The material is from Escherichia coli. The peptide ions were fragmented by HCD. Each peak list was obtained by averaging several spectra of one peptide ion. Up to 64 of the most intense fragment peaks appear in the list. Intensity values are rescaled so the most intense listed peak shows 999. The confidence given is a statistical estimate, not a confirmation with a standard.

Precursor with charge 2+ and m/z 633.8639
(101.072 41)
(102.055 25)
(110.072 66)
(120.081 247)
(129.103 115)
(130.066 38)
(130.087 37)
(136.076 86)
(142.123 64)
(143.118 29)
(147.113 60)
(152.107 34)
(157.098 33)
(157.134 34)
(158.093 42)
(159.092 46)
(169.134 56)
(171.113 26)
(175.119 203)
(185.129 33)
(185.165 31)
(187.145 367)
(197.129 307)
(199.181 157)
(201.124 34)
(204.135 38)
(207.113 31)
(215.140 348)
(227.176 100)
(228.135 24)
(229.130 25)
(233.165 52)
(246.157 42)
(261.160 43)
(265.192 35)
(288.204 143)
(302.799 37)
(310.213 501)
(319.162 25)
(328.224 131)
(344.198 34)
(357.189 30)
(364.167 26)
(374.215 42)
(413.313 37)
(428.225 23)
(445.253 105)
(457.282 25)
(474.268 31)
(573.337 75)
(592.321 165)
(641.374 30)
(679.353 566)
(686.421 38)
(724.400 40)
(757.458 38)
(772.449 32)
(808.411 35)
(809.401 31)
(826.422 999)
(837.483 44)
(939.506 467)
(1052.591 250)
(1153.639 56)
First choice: LTLLFSFAQAR
Match confidence: near certain
Calculated mass: 1265.7132 Da
Bond coverage: 10 of 10
Order not shown by the fragments: none
Assignments: imm. Q (101.072), imm. F (120.081), y1-NH3 (158.093), y1 (175.119), a2 (187.145), b2-H2O (197.129), internal LL-CO (199.181), b2 (215.140), internal LL (227.176), y2-NH3 (229.130), internal LF-CO (233.165), y2 (246.157), internal LF (261.160), b3-H2O (310.213), b3 (328.224), y3-NH3 (357.189), y3 (374.215), y4-NH3 (428.225), y4 (445.253), y5 (592.321), y6 (679.353), y7-H2O (808.411), y7-NH3 (809.401), y7 (826.422), y8 (939.506), y9 (1052.591), y10 (1153.639)